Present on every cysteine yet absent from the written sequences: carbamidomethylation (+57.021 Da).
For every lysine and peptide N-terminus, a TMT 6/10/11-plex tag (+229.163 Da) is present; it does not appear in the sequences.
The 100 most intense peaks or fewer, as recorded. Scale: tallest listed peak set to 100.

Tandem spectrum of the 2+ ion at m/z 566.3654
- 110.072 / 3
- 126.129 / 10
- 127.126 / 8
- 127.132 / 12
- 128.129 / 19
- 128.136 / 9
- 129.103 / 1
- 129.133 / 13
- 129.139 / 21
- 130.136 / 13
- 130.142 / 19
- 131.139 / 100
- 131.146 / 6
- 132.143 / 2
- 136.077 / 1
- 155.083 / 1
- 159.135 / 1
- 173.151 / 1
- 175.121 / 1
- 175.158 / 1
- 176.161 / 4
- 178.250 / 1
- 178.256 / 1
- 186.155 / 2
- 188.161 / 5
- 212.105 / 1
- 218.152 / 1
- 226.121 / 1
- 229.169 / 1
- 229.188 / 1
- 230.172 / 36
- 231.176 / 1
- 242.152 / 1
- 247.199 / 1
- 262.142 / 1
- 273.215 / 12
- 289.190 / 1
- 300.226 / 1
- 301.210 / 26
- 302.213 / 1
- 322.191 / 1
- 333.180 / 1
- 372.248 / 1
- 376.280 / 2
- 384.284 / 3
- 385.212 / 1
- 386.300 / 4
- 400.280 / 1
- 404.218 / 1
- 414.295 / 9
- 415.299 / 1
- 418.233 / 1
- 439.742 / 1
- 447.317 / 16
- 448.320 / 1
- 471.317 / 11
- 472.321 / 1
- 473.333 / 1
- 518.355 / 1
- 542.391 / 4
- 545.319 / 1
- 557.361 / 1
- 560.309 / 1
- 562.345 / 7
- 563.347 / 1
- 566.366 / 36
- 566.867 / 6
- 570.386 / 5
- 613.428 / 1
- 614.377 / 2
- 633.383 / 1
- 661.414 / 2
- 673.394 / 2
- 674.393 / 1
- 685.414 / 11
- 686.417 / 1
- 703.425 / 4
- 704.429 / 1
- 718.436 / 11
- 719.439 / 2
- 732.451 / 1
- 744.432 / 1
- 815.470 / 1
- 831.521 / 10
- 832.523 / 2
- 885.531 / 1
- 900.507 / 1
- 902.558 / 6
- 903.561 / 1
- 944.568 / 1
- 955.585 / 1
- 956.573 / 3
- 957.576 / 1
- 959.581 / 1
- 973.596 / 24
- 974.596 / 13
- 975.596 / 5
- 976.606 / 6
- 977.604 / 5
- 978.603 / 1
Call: AVVDAAK
P(correct): 99%
Other possibilities: none
Molecular formula: C45[13C]8H92N10[15N]2O14
Monoisotopic mass: 1130.7065 Da
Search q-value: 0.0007
Measured neutral mass: 1130.716 Da
What each peak is: 131.14 is reporter, 230.17 is cleaved tag, 566.37 is parent 2+, 301.21 is b1, 129.14 is reporter, 128.13 is reporter, 130.14 is reporter, 447.32 is y2, 129.13 is reporter, 130.14 is reporter, 127.13 is reporter, 273.22 is a1, 685.41 is b5, 126.13 is reporter, 831.52 is y6, 128.14 is reporter, 127.13 is reporter, 566.87 is parent 2+ isotope, 131.15 is reporter, 376.28 is y1, 614.38 is b4, 832.52 is y6 isotope, 132.14 is reporter isotope, 686.42 is b5 isotope, 448.32 is y2 isotope, 302.21 is b1 isotope, 231.18 is cleaved tag isotope, 518.36 is y3, 400.28 is b2, 633.38 is y4, 385.21 is internal-VVDA, 732.45 is y5, 557.36 is parent-H2O 2+

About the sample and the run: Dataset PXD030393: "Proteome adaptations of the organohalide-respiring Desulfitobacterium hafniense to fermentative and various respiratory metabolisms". The specimen is from Desulfitobacterium hafniense DCB-2. Sample conditions: strain: DCB-2; material: cells; extract: OFF-Gel peptide fraction; fraction: 07. The peptides result from digestion with trypsin. Run on Orbitrap Fusion Lumos, fragmented with HCD.